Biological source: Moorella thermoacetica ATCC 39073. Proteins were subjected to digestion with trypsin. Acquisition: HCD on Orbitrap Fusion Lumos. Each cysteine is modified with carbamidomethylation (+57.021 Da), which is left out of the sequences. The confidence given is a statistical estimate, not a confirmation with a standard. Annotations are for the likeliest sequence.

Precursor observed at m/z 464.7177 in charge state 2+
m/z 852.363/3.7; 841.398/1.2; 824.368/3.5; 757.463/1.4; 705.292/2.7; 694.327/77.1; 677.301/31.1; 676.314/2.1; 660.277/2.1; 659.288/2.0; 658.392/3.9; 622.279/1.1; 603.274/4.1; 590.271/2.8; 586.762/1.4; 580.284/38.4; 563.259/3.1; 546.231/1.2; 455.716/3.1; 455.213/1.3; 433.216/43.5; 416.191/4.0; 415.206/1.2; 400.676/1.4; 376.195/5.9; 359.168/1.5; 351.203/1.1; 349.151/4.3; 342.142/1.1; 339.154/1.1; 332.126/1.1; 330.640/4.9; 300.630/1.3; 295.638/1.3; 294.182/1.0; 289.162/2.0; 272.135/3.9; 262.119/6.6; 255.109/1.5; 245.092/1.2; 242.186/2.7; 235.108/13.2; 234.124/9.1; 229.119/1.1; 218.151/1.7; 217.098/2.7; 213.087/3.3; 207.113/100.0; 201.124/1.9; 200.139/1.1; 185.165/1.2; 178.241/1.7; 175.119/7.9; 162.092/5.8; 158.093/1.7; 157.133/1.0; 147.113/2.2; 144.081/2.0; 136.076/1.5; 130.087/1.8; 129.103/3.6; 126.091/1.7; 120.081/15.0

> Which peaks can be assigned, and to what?
175.12 = y1 +R; 289.16 = y2 +N; 376.20 = y3 +S; 433.22 = y4 +G; 580.28 = y5 +F; 694.33 = y6 +N; 841.40 = y7 +F; 235.11 = b2 +SF; 349.15 = b3 +N; 158.09 = y1-NH3; 272.14 = y2-NH3; 359.17 = y3-NH3; 415.21 = y4-H2O; 416.19 = y4-NH3; 563.26 = y5-NH3; 676.31 = y6-H2O; 677.30 = y6-NH3; 339.15 = y6-NH3++; 824.37 = y7-NH3; 217.10 = b2-H2O; 332.13 = b3-NH3; 207.11 = a2; 455.72 = parent-H2O++; 234.12 = internal-FN-CO; 262.12 = internal-FN; 120.08 = immonium F

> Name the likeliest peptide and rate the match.
SFNFGSNR (almost certain)

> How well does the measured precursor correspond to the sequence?
The calculated m/z comes out at 464.7172, for an error of +1.0 ppm.

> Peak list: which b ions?
b2 and b3.

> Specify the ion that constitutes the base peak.
The peak at m/z 207.113 is the ion a2, which here means the first 2 residues (SF), charge 1+, minus CO.